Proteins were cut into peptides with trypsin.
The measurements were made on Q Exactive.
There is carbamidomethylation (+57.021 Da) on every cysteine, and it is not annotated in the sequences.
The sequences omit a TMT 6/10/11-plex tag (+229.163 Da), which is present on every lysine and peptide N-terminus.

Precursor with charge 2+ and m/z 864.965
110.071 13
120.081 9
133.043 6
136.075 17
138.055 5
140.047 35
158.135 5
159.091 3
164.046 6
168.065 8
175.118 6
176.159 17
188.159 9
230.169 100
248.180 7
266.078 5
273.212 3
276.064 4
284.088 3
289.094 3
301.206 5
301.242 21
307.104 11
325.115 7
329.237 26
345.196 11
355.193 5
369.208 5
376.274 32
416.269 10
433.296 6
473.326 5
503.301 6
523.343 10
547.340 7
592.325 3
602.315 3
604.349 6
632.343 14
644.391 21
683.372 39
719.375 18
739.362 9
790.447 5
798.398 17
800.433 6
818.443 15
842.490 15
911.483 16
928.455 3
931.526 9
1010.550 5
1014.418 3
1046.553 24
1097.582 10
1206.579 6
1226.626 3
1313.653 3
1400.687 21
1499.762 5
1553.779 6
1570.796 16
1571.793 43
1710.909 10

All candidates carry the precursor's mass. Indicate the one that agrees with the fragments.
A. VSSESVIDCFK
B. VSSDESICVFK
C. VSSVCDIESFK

Candidate A. Per candidate, the matched b and y ions number 19 for A, 9 for B and 9 for C.

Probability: 99%
Fragment ions: imm F (120.081), imm C(cam) (133.043), cleaved tag (230.169), int. DC (276.064), a1 (301.242), b1 (329.237), y1 (376.274), b2 (416.269), b3 (503.301), y2 (523.343), a4 (604.349), b4 (632.343), y3 (683.372), b5 (719.375), a6 (790.447), y4 (798.398), b6-H2O (800.433), b6 (818.443), y5 (911.483), b7 (931.526), y6 (1010.550), b8 (1046.553), y7 (1097.582), b9 (1206.579), y8 (1226.626), y9 (1313.653), y10 (1400.687)